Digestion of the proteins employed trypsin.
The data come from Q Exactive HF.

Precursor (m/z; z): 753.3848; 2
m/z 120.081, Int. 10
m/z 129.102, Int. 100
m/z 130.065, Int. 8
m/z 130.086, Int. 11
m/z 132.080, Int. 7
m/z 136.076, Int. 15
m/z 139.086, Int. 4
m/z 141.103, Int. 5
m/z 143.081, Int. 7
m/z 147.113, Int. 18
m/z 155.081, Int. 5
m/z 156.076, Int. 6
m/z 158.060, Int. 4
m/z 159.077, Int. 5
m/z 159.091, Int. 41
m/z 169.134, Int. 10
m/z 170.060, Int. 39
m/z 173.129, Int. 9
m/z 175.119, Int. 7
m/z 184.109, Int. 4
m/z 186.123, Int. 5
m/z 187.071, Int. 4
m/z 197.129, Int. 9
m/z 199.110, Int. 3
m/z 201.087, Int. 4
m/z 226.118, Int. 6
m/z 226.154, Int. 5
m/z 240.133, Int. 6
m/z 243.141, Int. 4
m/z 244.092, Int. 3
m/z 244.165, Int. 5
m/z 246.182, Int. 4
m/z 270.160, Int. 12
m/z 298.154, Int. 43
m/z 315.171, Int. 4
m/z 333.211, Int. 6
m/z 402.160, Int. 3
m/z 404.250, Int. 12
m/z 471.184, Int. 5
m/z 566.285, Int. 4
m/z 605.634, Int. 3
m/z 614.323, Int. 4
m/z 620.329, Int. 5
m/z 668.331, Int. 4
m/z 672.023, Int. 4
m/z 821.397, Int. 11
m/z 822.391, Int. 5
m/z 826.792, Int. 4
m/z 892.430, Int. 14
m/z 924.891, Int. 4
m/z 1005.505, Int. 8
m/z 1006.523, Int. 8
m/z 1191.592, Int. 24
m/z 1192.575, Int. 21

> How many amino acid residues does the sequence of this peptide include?
It has 14 residues.

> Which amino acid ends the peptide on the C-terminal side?
K (lysine).

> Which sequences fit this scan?
WKGELASNSEASVK (prob. 0.99)

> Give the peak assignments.
y1-H2O: 129.102
y1-NH3: 130.086
y1: 147.113
W immonium: 159.091
y2: 246.182
b2-NH3: 298.154
y3: 333.211
int NSEA: 402.160
y4: 404.250
b5: 614.323
y6: 620.329
b6-NH3: 668.331
y8: 821.397
y9: 892.430
y10: 1005.505
y12: 1191.592